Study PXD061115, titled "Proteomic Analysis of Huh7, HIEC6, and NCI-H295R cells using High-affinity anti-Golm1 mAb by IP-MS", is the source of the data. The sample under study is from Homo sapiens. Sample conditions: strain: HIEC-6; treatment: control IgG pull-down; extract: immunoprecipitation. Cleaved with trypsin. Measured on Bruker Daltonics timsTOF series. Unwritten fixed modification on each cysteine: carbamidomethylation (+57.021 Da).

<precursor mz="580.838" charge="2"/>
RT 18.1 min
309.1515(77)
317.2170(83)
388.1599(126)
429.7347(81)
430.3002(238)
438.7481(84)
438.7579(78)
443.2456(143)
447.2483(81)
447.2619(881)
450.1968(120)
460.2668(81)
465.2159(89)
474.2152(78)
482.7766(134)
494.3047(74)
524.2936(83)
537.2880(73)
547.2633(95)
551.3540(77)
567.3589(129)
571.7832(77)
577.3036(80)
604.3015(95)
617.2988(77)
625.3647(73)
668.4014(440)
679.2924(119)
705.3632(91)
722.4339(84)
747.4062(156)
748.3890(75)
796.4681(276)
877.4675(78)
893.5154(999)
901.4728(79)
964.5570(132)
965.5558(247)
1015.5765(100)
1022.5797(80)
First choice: [+26.0157]-LGAPQTHLGLK (confidence 85%); or something else (confidence 15%)
Backbone bonds with an ion: 8 of 10 | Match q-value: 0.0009 | Neutral mass: 1159.661 Da | Residues whose order the peaks leave open: L1-G2, L10-K11
Fragment annotation:
- 317.2170: y3
- 430.3002: y4
- 438.7481: y8-NH3^2+
- 447.2619: y8^2+
- 482.7766: y9^2+
- 567.3589: y5
- 577.3036: b6-NH3
- 668.4014: y6
- 796.4681: y7
- 893.5154: y8
- 901.4728: b9
- 964.5570: y9